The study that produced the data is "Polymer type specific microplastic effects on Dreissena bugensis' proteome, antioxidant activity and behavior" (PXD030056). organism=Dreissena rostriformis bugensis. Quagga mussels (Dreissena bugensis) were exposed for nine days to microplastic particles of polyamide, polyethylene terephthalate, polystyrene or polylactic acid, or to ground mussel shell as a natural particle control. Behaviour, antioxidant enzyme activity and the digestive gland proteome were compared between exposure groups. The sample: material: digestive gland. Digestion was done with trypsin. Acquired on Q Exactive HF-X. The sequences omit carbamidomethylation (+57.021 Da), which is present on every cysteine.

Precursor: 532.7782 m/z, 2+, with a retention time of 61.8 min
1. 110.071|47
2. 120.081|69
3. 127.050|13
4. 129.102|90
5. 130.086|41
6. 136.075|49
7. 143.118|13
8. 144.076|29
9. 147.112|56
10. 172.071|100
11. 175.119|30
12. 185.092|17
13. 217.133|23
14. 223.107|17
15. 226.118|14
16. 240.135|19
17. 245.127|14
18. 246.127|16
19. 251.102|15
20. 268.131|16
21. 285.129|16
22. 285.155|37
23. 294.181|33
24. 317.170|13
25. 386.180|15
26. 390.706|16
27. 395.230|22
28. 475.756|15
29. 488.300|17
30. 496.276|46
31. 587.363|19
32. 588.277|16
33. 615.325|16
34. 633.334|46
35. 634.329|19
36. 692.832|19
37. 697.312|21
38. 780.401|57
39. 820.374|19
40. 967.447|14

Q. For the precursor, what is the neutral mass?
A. The calculation (m/z − 1.00728) × 2 returns 1063.542 Da.

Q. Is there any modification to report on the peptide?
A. No, there is none to report.

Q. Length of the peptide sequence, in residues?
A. 9 residues.

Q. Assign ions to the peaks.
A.
- 110.07: Imm-H
- 120.08: Imm-F
- 129.10: y1-H2O
- 130.09: y1-NH3
- 144.08: a2
- 147.11: y1
- 172.07: b2
- 268.13: b3-NH3
- 285.16: b3
- 294.18: y2
- 317.17: y5^2
- 386.18: FHT internal
- 390.71: y6^2
- 395.23: y3
- 475.76: y8^2
- 496.28: y4
- 615.33: y5-H2O
- 633.33: y5
- 780.40: y6

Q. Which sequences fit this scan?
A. NGLFHTTFK
Estimated probability: 0.99
Runners-up: -

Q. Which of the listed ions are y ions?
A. y1, y2, y3, y4, y5, y6 and y8.

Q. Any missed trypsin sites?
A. The peptide contains none.

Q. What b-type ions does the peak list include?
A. b2 and b3.